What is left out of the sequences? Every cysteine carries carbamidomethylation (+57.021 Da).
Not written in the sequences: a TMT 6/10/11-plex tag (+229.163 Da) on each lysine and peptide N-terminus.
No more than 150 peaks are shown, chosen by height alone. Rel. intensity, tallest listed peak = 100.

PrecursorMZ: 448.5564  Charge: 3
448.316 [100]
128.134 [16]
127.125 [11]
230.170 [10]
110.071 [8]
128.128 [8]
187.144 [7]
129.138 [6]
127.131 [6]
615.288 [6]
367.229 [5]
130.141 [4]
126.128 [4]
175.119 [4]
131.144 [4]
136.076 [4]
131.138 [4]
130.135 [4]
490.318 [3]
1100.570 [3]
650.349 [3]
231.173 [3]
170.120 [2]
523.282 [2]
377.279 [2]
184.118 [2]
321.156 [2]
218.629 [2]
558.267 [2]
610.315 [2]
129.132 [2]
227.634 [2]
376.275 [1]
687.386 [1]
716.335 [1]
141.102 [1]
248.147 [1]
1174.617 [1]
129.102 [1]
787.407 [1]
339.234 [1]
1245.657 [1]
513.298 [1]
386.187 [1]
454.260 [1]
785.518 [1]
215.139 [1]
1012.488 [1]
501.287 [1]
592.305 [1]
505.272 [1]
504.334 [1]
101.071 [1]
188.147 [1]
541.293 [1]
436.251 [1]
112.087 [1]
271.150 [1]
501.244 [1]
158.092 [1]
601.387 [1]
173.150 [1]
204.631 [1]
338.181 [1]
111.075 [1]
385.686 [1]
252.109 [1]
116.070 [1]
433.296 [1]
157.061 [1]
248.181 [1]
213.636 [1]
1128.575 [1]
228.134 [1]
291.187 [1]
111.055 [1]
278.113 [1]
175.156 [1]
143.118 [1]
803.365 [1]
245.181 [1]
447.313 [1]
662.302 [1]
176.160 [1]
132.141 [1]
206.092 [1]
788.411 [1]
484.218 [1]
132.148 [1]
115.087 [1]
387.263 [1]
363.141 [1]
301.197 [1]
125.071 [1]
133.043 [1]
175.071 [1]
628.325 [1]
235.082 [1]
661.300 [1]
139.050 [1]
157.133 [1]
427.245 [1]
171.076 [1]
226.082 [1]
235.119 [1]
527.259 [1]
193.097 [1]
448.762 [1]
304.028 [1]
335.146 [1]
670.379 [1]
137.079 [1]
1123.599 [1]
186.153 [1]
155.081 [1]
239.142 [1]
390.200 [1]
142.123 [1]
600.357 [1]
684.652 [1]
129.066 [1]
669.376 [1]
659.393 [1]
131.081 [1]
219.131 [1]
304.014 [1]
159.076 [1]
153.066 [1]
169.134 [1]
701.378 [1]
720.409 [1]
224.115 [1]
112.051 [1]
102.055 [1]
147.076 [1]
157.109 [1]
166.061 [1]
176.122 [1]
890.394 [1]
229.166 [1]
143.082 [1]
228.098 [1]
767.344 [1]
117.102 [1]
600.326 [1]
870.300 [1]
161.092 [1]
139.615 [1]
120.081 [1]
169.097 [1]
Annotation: 175.119 y1 +R; 338.181 y2 +Y; 501.244 y3 +Y; 558.267 y4 +G; 615.288 y5 +G; 716.335 y6 +T; 803.365 y7 +S; 890.394 y8 +S; 367.229 b1 +H; 184.118 b1++; 454.260 b2 +S; 227.634 b2++; 541.293 b3 +S; 271.150 b3++; 628.325 b4 +S; 157.109 y1-H2O; 158.092 y1-NH3; 321.156 y2-NH3; 484.218 y3-NH3; 436.251 b2-H2O; 218.629 b2-H2O++; 523.282 b3-H2O; 610.315 b4-H2O; 339.234 a1; 513.298 a3; 600.326 a4; 131.081 int TG-CO; 147.076 int SS-CO; 157.061 int SS-H2O; 159.076 int TG; 175.071 int SS; 278.113 int GGY; 110.071 imm(H); 112.087 imm(R-NH3); 136.076 imm(Y); 230.170 cleaved tag; 126.128 reporter; 127.125 reporter; 127.131 reporter; 128.128 reporter; 128.134 reporter; 129.132 reporter; 129.138 reporter; 130.135 reporter; 130.141 reporter; 131.138 reporter; 131.144 reporter; 111.075 imm(H) isotope; 132.141 reporter isotope; 132.148 reporter isotope; 137.079 imm(Y) isotope; 176.122 y1 isotope; 219.131 b2-H2O++ isotope; 228.134 b2++ isotope; 231.173 cleaved tag isotope
ID: HSSSTGGYYR
ID confidence: firm
Other contenders: none close
Error: +0.4 ppm; Share of listed intensity explained: 46%; Bond coverage: 9 of 9; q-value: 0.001; Order not fixed by the main ion series: none

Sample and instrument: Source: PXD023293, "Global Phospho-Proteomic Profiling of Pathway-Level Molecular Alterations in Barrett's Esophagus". Organism of origin: Homo sapiens. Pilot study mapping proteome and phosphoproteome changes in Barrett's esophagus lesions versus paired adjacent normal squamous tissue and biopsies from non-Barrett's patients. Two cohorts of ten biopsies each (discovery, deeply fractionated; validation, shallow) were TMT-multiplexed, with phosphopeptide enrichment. Proteolytic enzyme: trypsin. The instrument in this experiment was Q Exactive HF-X. These are deconvoluted peaks, so an ion of higher charge, the precursor included, can appear at its 1+ m/z.